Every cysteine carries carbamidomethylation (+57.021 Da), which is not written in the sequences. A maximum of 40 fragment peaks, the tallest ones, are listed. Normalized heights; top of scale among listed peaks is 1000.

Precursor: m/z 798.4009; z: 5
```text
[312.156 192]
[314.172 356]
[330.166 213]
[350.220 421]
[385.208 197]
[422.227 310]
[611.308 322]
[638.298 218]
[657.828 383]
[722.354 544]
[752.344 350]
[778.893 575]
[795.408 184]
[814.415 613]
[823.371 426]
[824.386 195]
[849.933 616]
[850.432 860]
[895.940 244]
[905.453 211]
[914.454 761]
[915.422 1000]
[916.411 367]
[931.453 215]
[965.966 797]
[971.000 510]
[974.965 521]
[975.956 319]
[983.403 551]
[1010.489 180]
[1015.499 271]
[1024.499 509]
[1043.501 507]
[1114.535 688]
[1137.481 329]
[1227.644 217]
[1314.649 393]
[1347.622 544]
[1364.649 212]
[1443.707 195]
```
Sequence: IVHTCPDCPGPIKLSDASVLEAALESLAKYNSESTSK (confidence 99%)
Modifications: only the fixed ones | Monoisotopic mass: 3986.9605 Da | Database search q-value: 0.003 | Organism: Equus caballus | Neutral mass: 3986.968 Da
Fragment ions: 312.156 LES-18 internal | 314.172 LEA internal | 330.166 LES internal | 350.220 b3 | 385.208 LEAA internal | 422.227 y4 | 611.308 b5 | 638.298 y6 | 657.828 y12^2 | 722.354 y13^2 | 752.344 y7 | 778.893 y14^2 | 814.415 y15^2 | 823.371 b7 | 849.933 y16^2 | 850.432 y16^2 iso1 | 895.940 b16^2 | 905.453 y17-18^2 | 914.454 y17^2 | 915.422 y8 | 931.453 b17^2 | 965.966 b18-18^2 | 971.000 y18^2 | 974.965 b18^2 | 983.403 b8 | 1015.499 b19-18^2 | 1024.499 b19^2 | 1043.501 y9 | 1114.535 y10 | 1137.481 b10 | 1227.644 y11 | 1314.649 y12 | 1347.622 b12 | 1443.707 y13

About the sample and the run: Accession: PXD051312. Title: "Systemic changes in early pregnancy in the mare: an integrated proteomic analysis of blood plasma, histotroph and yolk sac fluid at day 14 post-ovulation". Source species: Equus caballus. Conditions of this sample: health: non-pregnant; time: day 14 post-ovulation. For digestion, trypsin was used. Peptides were fragmented with HCD.